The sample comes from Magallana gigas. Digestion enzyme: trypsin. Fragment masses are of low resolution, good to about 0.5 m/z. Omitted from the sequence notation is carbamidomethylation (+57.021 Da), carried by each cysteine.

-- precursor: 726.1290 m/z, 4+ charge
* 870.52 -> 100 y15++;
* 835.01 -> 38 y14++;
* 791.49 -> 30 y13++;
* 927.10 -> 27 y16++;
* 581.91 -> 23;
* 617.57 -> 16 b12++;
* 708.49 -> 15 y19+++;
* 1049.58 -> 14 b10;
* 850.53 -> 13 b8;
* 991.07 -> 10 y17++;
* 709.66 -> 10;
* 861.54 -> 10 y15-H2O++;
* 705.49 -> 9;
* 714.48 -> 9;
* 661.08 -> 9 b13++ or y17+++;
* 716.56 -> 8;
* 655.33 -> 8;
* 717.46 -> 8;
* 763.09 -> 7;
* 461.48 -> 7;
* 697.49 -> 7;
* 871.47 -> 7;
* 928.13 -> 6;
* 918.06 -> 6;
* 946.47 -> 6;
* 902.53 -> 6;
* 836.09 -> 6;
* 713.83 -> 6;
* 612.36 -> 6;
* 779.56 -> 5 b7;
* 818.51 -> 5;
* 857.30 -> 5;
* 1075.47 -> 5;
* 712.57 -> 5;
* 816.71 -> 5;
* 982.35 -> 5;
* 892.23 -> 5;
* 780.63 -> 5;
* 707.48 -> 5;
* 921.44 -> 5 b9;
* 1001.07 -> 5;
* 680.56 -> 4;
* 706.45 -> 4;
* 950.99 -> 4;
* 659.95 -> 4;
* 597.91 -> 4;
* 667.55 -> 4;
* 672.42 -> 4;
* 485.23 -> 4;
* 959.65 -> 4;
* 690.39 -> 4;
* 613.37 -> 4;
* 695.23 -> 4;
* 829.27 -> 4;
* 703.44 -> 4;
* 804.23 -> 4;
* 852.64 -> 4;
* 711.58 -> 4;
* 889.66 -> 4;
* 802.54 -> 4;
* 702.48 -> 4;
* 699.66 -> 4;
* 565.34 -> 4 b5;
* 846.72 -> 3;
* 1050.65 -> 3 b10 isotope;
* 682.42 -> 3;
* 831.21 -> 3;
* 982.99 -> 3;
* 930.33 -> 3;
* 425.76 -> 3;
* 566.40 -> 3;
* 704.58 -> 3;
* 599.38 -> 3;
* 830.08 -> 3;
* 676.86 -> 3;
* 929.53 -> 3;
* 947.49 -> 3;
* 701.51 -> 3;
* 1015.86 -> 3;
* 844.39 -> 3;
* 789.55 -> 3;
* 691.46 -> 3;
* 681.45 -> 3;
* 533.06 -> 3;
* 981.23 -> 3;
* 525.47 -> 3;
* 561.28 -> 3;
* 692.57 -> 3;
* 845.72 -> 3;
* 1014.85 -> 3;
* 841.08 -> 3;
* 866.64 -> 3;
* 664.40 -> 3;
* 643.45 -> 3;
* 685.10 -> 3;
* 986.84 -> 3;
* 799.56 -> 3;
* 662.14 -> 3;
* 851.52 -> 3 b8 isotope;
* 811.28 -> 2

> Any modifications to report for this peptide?
No modifications to list.

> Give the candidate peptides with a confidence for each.
1) LPQLIDVAAQIASGMAYLESQNYIHR	99%